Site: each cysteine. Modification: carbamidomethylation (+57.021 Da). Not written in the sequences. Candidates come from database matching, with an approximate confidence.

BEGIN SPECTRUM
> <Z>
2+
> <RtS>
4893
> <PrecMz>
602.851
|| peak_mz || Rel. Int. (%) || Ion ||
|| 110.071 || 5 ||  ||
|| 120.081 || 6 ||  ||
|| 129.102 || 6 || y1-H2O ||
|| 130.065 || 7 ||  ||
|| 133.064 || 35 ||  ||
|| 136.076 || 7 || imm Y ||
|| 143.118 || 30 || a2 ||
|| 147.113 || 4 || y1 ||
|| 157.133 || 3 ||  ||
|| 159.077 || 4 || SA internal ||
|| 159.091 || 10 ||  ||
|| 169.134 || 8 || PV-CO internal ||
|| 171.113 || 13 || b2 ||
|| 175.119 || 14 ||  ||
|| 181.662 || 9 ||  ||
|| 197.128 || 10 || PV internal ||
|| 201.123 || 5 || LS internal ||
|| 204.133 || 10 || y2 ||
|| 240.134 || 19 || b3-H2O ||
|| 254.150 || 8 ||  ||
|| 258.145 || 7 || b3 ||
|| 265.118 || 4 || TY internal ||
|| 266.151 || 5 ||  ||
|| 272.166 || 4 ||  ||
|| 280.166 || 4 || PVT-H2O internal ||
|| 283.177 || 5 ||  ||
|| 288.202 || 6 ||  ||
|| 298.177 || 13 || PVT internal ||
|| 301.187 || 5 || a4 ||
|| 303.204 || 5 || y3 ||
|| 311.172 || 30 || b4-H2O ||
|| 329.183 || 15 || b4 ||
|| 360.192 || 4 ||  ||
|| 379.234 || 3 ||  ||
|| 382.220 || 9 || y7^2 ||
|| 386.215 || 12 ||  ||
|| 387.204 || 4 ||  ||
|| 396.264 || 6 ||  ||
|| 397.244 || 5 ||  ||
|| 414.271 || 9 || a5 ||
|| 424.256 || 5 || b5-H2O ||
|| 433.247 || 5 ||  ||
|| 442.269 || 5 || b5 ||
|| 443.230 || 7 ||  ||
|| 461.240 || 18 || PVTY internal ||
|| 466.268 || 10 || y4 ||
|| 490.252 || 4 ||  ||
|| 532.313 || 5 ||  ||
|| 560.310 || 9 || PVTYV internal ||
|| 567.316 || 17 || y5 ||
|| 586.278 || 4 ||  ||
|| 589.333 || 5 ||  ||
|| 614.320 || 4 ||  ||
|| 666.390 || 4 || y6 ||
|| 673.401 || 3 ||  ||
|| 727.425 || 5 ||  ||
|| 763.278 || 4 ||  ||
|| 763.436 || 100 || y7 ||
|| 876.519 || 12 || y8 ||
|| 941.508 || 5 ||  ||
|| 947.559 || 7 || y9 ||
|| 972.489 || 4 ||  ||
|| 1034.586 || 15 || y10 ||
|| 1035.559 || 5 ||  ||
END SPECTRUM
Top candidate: GLSALPVTYVGK
Match confidence: confident, 99%
Modified residues: none | Share of listed intensity explained: 67% | Backbone bonds with an ion: 10 of 11 | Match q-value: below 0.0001 | Taxon: Mycobacterium tuberculosis | Measured neutral mass: 1203.687 Da | Residues the ladder does not order: G1-L2

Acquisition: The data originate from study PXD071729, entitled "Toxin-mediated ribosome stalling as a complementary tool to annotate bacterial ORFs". In terms of species, the sample is from Mycobacterium tuberculosis H37Rv. Enzymatic digestion was performed using trypsin. Acquisition instrument: Orbitrap Eclipse.